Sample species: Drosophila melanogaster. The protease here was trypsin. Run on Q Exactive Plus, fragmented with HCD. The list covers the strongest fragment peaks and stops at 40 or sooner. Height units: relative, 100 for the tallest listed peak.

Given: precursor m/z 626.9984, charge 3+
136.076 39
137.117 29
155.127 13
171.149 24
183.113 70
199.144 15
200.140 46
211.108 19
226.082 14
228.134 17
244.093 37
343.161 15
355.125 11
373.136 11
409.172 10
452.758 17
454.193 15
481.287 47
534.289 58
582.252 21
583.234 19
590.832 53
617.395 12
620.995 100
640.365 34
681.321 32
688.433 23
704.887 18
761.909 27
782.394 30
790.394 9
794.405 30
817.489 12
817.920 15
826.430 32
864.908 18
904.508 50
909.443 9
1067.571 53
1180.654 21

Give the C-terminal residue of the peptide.
Lysine (K)

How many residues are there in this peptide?
16 residues in total.

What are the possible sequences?
QVENEVIYSEAK(+8.01)PTQK(+8.01)
Certainty: near certain

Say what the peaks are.
621.00 (p-H2O^3) | 534.29 (y9^2) | 1067.57 (y9) | 590.83 (y10^2) | 904.51 (y8) | 481.29 (y4) | 200.14 (a2) | 136.08 (immonium Y) | 244.09 (internal EN) | 640.37 (y11^2) | 681.32 (b6-H2O) | 826.43 (y14^2) | 794.41 (b7-H2O) | 137.12 (y1-H2O) | 761.91 (y13^2) | 688.43 (y6) | 582.25 (b5-H2O) | 1180.65 (y10) | 583.23 (b5-NH3) | 211.11 (b2-NH3) | 704.89 (y12^2) | 228.13 (b2) | 452.76 (y8^2) | 817.92 (y14-NH3^2) | 454.19 (b4-NH3) | 343.16 (internal VEN) | 226.08 (internal EN-H2O) | 155.13 (y1) | 617.40 (y5) | 355.13 (internal ENE-H2O) | 373.14 (internal ENE) | 790.39 (b14-NH3^2)

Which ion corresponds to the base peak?
m/z 620.995 is assigned as p-H2O^3, that is, the whole peptide after loss of water.

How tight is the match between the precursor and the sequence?
Theoretical m/z 626.9975; mass error +1.5 ppm.